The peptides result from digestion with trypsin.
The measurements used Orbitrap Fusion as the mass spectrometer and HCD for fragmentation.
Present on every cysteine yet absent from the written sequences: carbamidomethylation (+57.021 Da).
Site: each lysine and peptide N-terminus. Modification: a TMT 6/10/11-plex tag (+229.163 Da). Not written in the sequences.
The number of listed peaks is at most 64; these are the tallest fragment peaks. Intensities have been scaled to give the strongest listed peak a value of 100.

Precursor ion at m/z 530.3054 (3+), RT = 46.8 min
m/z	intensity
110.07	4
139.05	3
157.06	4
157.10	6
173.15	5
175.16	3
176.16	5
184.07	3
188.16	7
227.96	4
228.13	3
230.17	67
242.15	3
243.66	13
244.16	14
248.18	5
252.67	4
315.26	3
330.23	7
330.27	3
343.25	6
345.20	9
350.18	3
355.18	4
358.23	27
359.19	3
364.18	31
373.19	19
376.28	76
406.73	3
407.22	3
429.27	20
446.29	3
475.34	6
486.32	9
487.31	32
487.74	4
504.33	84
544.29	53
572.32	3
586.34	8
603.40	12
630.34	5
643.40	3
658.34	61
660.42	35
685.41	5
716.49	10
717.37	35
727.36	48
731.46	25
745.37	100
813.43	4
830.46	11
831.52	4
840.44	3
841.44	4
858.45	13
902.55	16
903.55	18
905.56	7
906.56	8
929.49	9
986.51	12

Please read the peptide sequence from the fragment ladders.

Neutral mass 1587.894 Da (precursor m/z 530.3054, 3+).

In the y series, reading runs from the C-terminus and begins at water plus a proton (19.018):
y1 376.28: +357.26 = K(+229.16)
y2 504.33: +128.05 = Q
y3 603.40: +99.07 = V
y4 660.42: +57.02 = G
y5 731.46: +71.04 = A
Mass difference, last y ion to MH+: 857.44 = residues left unassigned

b ions, from the N-terminus, starting at a proton (1.007):
b1 358.23: +357.22 = Q with the terminal +229.16
b2 429.27: +71.04 = A
b3 544.29: +115.02 = D
b4 658.34: +114.05 = N
b5 745.37: +87.03 = S
b6 858.45: +113.08 = L/I
b7 929.49: +71.04 = A
b8 986.51: +57.02 = G
Whole peptide (MH+, less water) minus the last b ion: 584.38 = residues left unassigned

Spectrum assigned to QADNSLAGVQK (calc. 1587.899 Da). The mass differences alone cannot distinguish L from I.

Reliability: near certain
Explained peaks: 376.28 (y1); 504.33 (y2); 252.67 (y2++); 603.40 (y3); 660.42 (y4); 731.46 (y5); 358.23 (b1); 429.27 (b2); 544.29 (b3); 658.34 (b4); 745.37 (b5); 858.45 (b6); 929.49 (b7); 986.51 (b8); 486.32 (y2-H2O); 487.31 (y2-NH3); 244.16 (y2-NH3++); 643.40 (y4-NH3); 727.36 (b5-H2O); 840.44 (b6-H2O); 330.23 (a1); 630.34 (a4); 717.37 (a5); 830.46 (a6); 157.10 (internal-GV); 228.13 (internal-VQ); 242.15 (internal-LAG); 230.17 (cleaved tag)